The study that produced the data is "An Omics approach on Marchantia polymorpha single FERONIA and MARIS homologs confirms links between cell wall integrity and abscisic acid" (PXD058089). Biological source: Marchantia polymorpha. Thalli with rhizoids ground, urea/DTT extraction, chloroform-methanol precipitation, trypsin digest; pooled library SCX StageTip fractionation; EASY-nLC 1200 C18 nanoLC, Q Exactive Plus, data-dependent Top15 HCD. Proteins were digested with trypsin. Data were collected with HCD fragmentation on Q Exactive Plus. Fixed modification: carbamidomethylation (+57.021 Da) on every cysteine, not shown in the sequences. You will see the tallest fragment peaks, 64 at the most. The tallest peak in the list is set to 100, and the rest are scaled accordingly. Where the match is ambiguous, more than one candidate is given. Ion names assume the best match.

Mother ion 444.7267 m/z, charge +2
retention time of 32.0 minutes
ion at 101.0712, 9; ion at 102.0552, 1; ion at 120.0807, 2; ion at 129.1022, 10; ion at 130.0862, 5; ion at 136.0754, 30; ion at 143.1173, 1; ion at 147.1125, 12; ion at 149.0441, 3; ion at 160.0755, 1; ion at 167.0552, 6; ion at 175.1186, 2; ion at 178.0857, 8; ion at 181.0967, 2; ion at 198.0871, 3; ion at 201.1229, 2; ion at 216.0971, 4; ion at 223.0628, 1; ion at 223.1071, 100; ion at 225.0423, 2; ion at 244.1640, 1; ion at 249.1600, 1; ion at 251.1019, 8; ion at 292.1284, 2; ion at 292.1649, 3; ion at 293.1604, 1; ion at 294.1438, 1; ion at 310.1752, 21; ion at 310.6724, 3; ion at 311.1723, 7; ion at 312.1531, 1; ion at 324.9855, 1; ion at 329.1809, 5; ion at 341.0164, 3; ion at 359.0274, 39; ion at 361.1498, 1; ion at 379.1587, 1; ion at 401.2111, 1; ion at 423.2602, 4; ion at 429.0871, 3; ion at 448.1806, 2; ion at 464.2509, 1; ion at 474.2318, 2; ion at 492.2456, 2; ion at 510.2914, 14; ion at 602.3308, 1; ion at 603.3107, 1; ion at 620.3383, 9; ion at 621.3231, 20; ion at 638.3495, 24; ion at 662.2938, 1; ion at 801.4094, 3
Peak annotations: y1 +K at 147.1125, y2 +Y at 310.1752, y3 +I at 423.2602, y4 +S at 510.2914, y5 +Q at 638.3495, y6 +Y at 801.4094, y6^2 at 401.2111, b2 +SY at 251.1019, b3 +Q at 379.1587, y1-H2O at 129.1022, y1-NH3 at 130.0862, y2-H2O at 292.1649, y5-H2O at 620.3383, y5-NH3 at 621.3231, y5-H2O^2 at 310.6724, b3-H2O at 361.1498, b4-H2O at 448.1806, a2 at 223.1071, int QS-H2O at 198.0871, int SI at 201.1229, int QS at 216.0971, int YQ at 292.1284, int QSI-H2O at 311.1723, int QSI at 329.1809, int YQSI at 492.2456, Imm-Q at 101.0712, Imm-Y at 136.0754
Top candidate: SYQSIYK, confident, 99%
Modifications: none; Molecular formula: C41H61N9O13; Precursor mass error: -0.0 ppm; Share of listed intensity explained: 78%; Protein: GrpE protein homolog (AXG93_2772s1130, A0A176WGI7); Measured neutral mass: 887.439 Da; Stretches of unproven order: none